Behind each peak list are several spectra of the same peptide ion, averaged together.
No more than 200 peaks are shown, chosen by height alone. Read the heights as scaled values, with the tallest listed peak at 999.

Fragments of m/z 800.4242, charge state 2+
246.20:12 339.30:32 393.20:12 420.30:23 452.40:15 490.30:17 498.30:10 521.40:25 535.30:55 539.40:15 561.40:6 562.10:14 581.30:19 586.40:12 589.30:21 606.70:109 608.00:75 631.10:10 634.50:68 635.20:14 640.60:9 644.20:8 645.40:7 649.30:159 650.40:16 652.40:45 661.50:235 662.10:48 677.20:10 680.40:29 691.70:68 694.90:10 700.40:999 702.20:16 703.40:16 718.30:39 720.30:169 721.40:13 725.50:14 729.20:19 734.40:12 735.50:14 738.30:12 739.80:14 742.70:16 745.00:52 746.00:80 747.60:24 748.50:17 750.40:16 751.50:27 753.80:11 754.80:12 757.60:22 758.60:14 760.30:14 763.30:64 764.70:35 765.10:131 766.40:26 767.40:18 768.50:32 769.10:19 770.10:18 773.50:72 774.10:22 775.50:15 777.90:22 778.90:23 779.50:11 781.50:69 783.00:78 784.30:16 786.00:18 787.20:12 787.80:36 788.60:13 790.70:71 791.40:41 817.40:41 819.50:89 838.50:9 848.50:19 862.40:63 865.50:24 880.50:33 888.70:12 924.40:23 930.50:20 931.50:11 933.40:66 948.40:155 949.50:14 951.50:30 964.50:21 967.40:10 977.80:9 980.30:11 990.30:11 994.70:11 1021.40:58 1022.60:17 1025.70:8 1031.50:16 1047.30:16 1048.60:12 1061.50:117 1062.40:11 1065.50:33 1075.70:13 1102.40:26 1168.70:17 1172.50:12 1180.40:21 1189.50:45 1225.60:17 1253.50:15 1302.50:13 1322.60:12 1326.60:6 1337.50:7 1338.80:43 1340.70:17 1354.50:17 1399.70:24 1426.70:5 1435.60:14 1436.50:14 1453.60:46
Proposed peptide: SLPLQIEVANDC(+57.02)IK, confident
Modifications: carbamidomethylation on C12 | Elemental formula: C69H118N18O23S | Bonds covered: 10 of 13 | Protein's organism: Schizosaccharomyces pombe
Labelled peaks: 420.30 = y3 | 521.40 = b5-H2O | 535.30 = y4 | 634.50 = b6-H2O | 649.30 = y5 | 650.40 = y5 13C | 652.40 = b6 | 700.40 = y12²⁺ | 720.30 = y6 | 721.40 = y6 13C | 781.50 = b7 | 791.40 = p-H2O²⁺ | 819.50 = y7 | 862.40 = b8-H2O | 880.50 = b8 | 930.50 = y8-H2O | 931.50 = y8-H2O 13C | 948.40 = y8 | 949.50 = y8 13C | 951.50 = b9 | 1061.50 = y9 | 1062.40 = y9 13C | 1065.50 = b10 | 1189.50 = y10 | 1399.70 = y12 | 1453.60 = b13

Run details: The sample was prepared from Schizosaccharomyces pombe. The peptide ions were fragmented by CID. The fragment scans are low resolution (about ±0.5 m/z).